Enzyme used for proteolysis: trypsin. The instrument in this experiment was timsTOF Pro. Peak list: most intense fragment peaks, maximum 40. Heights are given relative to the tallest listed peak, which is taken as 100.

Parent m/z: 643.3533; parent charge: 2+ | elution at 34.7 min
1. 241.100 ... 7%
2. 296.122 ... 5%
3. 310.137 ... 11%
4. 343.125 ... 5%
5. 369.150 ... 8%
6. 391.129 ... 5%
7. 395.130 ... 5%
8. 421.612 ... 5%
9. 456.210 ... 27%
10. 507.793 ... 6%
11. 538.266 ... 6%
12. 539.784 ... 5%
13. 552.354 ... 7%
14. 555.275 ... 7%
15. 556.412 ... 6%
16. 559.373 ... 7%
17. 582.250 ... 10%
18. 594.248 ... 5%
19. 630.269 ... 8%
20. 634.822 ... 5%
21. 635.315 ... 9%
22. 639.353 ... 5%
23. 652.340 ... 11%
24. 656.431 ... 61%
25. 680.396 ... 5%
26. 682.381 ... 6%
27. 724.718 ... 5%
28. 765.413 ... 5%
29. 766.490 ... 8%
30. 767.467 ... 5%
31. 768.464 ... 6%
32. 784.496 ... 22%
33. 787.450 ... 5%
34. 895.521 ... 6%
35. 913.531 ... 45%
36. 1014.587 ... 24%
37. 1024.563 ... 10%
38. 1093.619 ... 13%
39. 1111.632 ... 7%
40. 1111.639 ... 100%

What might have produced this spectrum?
1. SSPTEQPVLLSK 99%

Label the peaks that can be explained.
456.210 [int(PTEQ)], 507.793 [y9++], 559.373 [y5], 630.269 [b6], 656.431 [y6], 766.490 [y7-H2O], 767.467 [y7-NH3], 784.496 [y7], 895.521 [y8-H2O], 913.531 [y8], 1014.587 [y9], 1093.619 [y10-H2O], 1111.639 [y10]

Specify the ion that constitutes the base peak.
For m/z 1111.639, the assignment is y10: the last 10 residues (PTEQPVLLSK), charge 1+.

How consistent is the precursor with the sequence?
Error in ppm: -0.4 (calculated m/z 643.3535).